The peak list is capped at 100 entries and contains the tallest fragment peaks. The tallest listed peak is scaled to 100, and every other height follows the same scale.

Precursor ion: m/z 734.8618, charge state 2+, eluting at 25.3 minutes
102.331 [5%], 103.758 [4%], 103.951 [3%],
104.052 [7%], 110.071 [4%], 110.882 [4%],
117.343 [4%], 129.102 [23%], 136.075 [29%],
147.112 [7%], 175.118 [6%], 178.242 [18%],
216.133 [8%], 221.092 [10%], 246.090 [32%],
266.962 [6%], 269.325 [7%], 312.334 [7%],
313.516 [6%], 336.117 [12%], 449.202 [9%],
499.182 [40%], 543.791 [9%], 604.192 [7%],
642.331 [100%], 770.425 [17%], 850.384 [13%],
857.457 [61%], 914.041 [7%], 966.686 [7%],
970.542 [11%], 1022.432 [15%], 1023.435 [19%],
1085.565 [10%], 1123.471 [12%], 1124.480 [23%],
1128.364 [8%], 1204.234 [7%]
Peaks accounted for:
175.118  y1
642.331  y6
770.425  y7
857.457  y8
970.542  y9
1085.565  y10
221.092  b2
499.182  b4
216.133  int. SK
336.117  int. GYD
449.202  int. GYDI
136.075  imm(Y)
Sequence: YGYDISKPANNAR
Probability: 99%
Modified residues: none
Elemental formula: C64H97N19O21
Theoretical neutral mass: 1467.7106 Da
Error: -1.1 ppm
Intensity explained: 54%
Bond coverage: 7 of 12
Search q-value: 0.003
Source protein: Formate acetyltransferase (pflB, A0A2G8I7X0)
Protein positions: 233-245
Taxon: Prevotella intermedia
Measured neutral mass: 1467.709 Da

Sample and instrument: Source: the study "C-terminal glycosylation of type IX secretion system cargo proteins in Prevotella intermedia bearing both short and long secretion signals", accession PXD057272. organism=Prevotella intermedia ATCC 25611 = DSM 20706. Sample details: strain: ATCC 25611; medium: brain-heart infusion and tryptic soy broth with hemin, vitamin K and cysteine; time: 24 h growth. Proteins were cut into peptides with trypsin. Acquisition details: instrument Orbitrap Fusion Lumos, fragmentation HCD.